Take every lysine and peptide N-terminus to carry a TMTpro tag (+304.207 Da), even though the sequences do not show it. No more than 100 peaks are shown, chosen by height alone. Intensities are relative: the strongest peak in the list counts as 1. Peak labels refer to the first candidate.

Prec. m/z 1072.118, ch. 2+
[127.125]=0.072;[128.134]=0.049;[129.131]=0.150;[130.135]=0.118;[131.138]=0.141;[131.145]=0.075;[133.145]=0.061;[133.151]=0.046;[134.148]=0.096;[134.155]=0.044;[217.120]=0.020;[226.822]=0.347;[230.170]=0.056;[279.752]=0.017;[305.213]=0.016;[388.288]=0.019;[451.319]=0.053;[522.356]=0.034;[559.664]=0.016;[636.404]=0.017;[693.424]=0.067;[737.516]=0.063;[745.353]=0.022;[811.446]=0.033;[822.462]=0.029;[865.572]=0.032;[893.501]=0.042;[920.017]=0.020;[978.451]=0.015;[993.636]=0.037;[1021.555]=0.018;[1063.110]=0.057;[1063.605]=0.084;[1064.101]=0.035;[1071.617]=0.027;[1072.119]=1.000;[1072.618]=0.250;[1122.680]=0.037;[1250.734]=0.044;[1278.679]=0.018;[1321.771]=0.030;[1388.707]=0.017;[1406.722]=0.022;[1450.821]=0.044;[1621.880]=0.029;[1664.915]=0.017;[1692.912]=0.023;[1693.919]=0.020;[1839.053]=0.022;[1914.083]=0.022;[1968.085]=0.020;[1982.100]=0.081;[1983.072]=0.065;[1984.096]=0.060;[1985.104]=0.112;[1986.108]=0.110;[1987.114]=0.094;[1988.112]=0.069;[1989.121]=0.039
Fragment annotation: 451.319: y1 +K | 522.356: y2 +A | 636.404: y3 +N | 693.424: y4 +G | 822.462: y5 +E | 893.501: y6 +A | 1021.555: y7 +Q | 1278.679: y9 +QE | 1406.722: y10 +Q | 737.516: b1 +K | 865.572: b2 +Q | 993.636: b3 +Q | 1122.680: b4 +E | 1250.734: b5 +Q | 1321.771: b6 +A | 1450.821: b7 +E | 1621.880: b9 +GN | 811.446: b9(2+) | 1692.912: b10 +A | 1388.707: y10-H2O | 1664.915: a10 | 1063.110: parent-H2O(2+) | 1063.605: parent-NH3(2+) | 1072.119: parent(2+) | 305.213: whole tag | 127.125: reporter ion | 128.134: reporter ion | 129.131: reporter ion | 130.135: reporter ion | 131.138: reporter ion | 131.145: reporter ion | 133.145: reporter ion | 133.151: reporter ion | 134.148: reporter ion | 134.155: reporter ion | 1064.101: parent-NH3(2+) 13C | 1072.618: parent(2+) 13C | 1693.919: b10 13C
Call: KQQEQAEGNAK
Reliability: firm
Modifications: only the fixed ones | Molecular formula: C73[13C]21H158N20[15N]6O29 | Backbone bonds with an ion: 10 of 10 | Source protein: Peptidyl-prolyl cis-trans isomerase (fkpA, Q6MK44) | Position in protein: 90-100 | Taxon: Bdellovibrio bacteriovorus | Measured neutral mass: 2142.221 Da | Stretches of unproven order: none

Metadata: The sample derives from Bdellovibrio bacteriovorus HD100. The sample: strain: HD100 and K-12 MG1655; material: cell pellet; genotype: wild type; medium: Ca/HEPES buffer. Digestion enzyme: trypsin. Data were collected on Orbitrap Fusion Lumos.